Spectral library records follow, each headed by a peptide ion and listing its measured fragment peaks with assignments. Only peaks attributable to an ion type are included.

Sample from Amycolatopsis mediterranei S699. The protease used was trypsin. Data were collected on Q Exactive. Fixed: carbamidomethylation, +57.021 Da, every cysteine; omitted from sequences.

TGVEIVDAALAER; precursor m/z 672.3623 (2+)
102.06   19 = immonium E
131.08   7 = a2
159.08   60 = b2
175.12   39 = y1
230.15   5 = a3
240.13   10 = b3-18
258.14   74 = b3
286.14   16 = int(GVE)
287.14   7 = y2-17
304.16   5 = y2
358.17   5 = y3-17
359.19   20 = a4
369.18   9 = b4-18
375.20   19 = y3
387.19   94 = b4
399.22   5 = int(GVEI)
472.27   18 = a5
482.26   6 = b5-18
488.28   16 = y4
500.27   21 = b5
630.36   68 = y6
728.36   6 = y7-17
745.38   92 = y7
844.45   100 = y8
957.54   38 = y9
1069.56   8 = y10-17
1086.56   25 = y10
Est. probability: 99%

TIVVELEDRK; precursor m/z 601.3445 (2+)
84.04   5 = immonium E-18
84.08   6 = immonium K-17
86.10   22 = immonium L/I
102.05   2 = immonium E
129.10   12 = y1-18
130.09   2 = y1-17
147.11   5 = y1
171.15   33 = int(VV-28)
185.16   5 = int(IV-28)
187.14   100 = a2
197.13   2 = b2-18
199.14   18 = int(VV)
201.12   2 = int(VE-28)
213.16   2 = int(IV)
215.14   66 = b2
229.12   7 = int(VE)
303.21   9 = y2
314.21   19 = b3
328.19   8 = int(VVE)
386.20   2 = y6-18(2+)
418.24   6 = y3
444.74   7 = y7(2+)
494.27   11 = y8(2+)
547.28   11 = y4
660.37   18 = y5
771.40   4 = y6-18
789.41   35 = y6
888.48   36 = y7
969.53   2 = y8-18
987.54   46 = y8
Est. probability: 99%